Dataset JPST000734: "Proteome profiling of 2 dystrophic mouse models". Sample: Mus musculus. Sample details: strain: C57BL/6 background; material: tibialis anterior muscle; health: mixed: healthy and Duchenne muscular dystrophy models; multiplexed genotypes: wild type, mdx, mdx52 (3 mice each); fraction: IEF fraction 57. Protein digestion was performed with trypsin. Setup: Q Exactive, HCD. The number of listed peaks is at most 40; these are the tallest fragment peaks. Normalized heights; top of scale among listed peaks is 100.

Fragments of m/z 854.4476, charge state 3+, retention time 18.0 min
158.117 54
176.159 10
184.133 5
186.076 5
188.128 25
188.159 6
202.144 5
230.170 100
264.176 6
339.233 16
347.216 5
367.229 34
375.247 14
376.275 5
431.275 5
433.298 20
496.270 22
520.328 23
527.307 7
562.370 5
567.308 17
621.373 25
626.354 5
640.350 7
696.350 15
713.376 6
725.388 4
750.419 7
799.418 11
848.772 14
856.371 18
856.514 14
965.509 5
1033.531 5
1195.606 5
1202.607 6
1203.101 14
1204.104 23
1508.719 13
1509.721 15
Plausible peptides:
* (+229.16)-HEAEK(+229.16)PETSENTETSGK(+229.16) (99%)
Molecular formula: C99[13C]12H180N25[15N]3O40 | Error: -0.6 ppm | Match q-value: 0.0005 | Neutral mass: 2560.321 Da | Stretches of unproven order: P6-E7, T8-E10, N11-T12
Peaks accounted for: whole tag at 230.170, a1 at 339.233, b1 at 367.229, y1 at 376.275, y2 at 433.298, b2 at 496.270, y3 at 520.328, b5++ at 527.307, b3 at 567.308, y4 at 621.373, b7++ at 640.350, b4 at 696.350, b9-H2O++ at 725.388, y5 at 750.419, precursor-NH3+++ at 848.772, y7 at 965.509, y15++ at 1033.531, y12 at 1508.719, y12 13C at 1509.721